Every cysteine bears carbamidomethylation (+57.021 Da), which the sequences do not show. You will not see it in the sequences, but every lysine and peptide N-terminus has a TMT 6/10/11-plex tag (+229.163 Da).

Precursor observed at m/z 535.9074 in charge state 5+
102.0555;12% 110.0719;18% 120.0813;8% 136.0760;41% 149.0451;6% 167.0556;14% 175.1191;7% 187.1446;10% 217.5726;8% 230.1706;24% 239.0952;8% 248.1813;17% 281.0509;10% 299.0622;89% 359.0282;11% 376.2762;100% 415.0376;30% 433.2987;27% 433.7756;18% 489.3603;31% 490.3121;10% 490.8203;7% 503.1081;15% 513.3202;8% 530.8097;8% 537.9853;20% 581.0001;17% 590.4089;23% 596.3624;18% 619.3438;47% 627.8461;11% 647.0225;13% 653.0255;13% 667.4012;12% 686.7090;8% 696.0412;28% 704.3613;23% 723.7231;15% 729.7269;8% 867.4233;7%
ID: QGRPVVICDKEDTETIK
Probability correct: 99%
Monoisotopic mass: 2674.4932 Da; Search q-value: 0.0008; Protein: Glutamine--fructose-6-phosphate aminotransferase [isomerizing] 1 (Gfpt1, P82808); Protein positions: 613-629; Species: Rattus norvegicus; Measured neutral mass: 2674.501 Da; Residues the ladder does not order: Q1-V6, C8-D9
Annotation: 376.2762 (y(1)); 489.3603 (y(2)); 590.4089 (y(3)); 433.7756 (b(6)++); 490.3121 (b(7)++); 627.8461 (b(9)++); 537.9853 (b(10)+++); 581.0001 (b(11)+++); 619.3438 (b(12)+++); 653.0255 (b(13)+++); 696.0412 (b(14)+++); 729.7269 (b(15)+++); 102.0555 (immonium E); 230.1706 (cleaved tag)
Likely interfering peptide: VCSQYAAYGK (3+), giving 433.2987 (y(2)); 596.3624 (y(3)); 667.4012 (y(4)); 704.3613 (b(4)); 867.4233 (b(5))

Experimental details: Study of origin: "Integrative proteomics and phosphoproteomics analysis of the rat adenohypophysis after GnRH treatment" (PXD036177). Sample species: Rattus norvegicus. Conditions of this sample: material: adenohypophysis; multiplexed conditions: negative control and GnRH (gonadorelin) treated. The proteins were cleaved with trypsin. Fragment spectra were generated by HCD and measured on Q Exactive HF.